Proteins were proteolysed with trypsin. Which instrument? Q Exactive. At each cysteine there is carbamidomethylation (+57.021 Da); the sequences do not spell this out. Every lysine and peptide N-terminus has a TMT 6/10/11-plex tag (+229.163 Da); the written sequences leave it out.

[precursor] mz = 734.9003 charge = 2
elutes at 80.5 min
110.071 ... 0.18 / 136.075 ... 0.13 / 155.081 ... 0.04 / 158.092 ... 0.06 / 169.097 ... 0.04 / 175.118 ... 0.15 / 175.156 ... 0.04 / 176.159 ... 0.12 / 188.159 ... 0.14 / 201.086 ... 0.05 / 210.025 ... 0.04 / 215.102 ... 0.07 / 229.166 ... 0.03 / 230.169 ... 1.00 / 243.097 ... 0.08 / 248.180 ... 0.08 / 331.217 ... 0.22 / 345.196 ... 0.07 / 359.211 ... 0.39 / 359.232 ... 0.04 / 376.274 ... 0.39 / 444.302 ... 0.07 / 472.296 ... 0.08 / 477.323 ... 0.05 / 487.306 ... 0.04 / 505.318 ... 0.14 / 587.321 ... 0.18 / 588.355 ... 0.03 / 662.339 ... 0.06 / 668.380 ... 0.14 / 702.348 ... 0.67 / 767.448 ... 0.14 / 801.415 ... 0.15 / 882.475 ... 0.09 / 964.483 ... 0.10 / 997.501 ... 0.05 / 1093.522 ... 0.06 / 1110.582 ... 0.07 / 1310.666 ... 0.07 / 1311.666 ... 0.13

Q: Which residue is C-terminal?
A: Lysine, K.

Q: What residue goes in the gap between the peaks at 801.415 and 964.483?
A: That is a gap of 163.068, so it matches tyrosine (Y) (residue mass 163.063).

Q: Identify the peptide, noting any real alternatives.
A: EIDDVYEK
Estimated confidence: confident

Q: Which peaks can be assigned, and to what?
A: 376.274 y(1), 505.318 y(2), 668.380 y(3), 767.448 y(4), 882.475 y(5), 997.501 y(6), 1110.582 y(7), 359.211 b(1), 472.296 b(2), 587.321 b(3), 702.348 b(4), 801.415 b(5), 964.483 b(6), 1093.522 b(7), 487.306 y(2)-H2O, 331.217 a(1), 444.302 a(2), 215.102 DV internal, 136.075 Y immonium, 230.169 cleaved tag

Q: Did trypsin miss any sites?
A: No.

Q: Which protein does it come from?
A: Inhibitor of growth protein 2 (ING2, Q9H160), residues 62 to 69.